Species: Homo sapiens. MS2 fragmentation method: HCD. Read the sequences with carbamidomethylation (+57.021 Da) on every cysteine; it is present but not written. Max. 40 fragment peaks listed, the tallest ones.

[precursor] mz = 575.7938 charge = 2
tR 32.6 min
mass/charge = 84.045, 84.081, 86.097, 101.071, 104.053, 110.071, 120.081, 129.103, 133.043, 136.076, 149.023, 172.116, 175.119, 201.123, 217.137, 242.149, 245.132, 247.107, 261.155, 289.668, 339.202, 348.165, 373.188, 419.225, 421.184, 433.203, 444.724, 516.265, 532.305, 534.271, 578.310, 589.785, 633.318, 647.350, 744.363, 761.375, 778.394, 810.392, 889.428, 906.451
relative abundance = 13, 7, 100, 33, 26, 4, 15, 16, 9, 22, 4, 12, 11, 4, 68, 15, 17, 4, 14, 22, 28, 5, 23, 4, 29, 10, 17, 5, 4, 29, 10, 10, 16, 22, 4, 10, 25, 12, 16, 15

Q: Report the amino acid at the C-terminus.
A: That is lysine (K).

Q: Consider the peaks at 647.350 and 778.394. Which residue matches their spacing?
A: Gap 131.044: methionine (M), residue mass 131.040.

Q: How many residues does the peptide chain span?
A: A total of 9 residues.

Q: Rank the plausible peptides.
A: MLQMILCNK
Probability: 99%

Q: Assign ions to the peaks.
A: [(84.045, "imm. Q-NH3"), (84.081, "imm. K-NH3"), (86.097, "imm. L/I"), (101.071, "imm. Q"), (104.053, "imm. M"), (129.103, "y1-H2O+"), (133.043, "imm. C(cam)"), (217.137, "a2+"), (242.149, "LQ internal"), (245.132, "b2+"), (261.155, "y2+"), (373.188, "b3+"), (421.184, "y3+"), (534.271, "y4+"), (647.350, "y5+"), (761.375, "y6-NH3+"), (778.394, "y6+"), (889.428, "y7-NH3+"), (906.451, "y7+")]

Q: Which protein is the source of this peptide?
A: Annexin A10 (ANXA10, Q9UJ72), residues 194 to 202.

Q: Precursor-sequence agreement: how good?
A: Compared with the calculated m/z (575.7927), the error amounts to +1.9 ppm.